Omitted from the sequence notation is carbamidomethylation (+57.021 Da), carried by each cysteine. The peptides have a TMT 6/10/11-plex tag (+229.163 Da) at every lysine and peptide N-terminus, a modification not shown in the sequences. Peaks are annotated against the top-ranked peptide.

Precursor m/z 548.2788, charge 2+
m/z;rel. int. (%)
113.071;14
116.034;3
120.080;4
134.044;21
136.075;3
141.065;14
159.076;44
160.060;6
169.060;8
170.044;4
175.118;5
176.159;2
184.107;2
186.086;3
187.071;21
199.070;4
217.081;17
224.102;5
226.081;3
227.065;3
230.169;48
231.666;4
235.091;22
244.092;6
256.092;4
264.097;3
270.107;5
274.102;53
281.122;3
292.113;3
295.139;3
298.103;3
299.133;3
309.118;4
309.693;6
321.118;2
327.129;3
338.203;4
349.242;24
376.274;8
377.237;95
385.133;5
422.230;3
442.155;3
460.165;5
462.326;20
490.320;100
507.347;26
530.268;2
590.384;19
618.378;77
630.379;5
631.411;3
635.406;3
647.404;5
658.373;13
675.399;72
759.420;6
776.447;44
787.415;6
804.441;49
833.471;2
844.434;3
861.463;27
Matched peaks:
116.03: y1-18
120.08: imm(F)
134.04: y1
141.07: int GT-18
159.08: int GT
169.06: int GE-18
186.09: int QG
187.07: int GE
217.08: y2-18
226.08: int GEG-18
230.17: whole tag
235.09: y2
244.09: int GEG
274.10: y3-18
292.11: y3
349.24: a1
377.24: b1
460.17: y5-18
462.33: a2
490.32: b2
590.38: a3
618.38: b3
647.40: a4
658.37: b4-17
675.40: b4
776.45: a5
787.42: b5-17
804.44: b5
833.47: a6
844.43: b6-17
861.46: b6
Candidate: FLQGEGTD
Est. probability: 99%
Close rivals: -
Molecular formula: C45[13C]4H75N10[15N]O17
Precursor error: -1.5 ppm
Intensity explained: 84%
Precursor neutral mass: 1094.543 Da

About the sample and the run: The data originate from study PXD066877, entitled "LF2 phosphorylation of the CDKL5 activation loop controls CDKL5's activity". In terms of species, the sample is from Chlamydomonas reinhardtii. The sample was digested using trypsin. For these spectra the fragmentation method was HCD.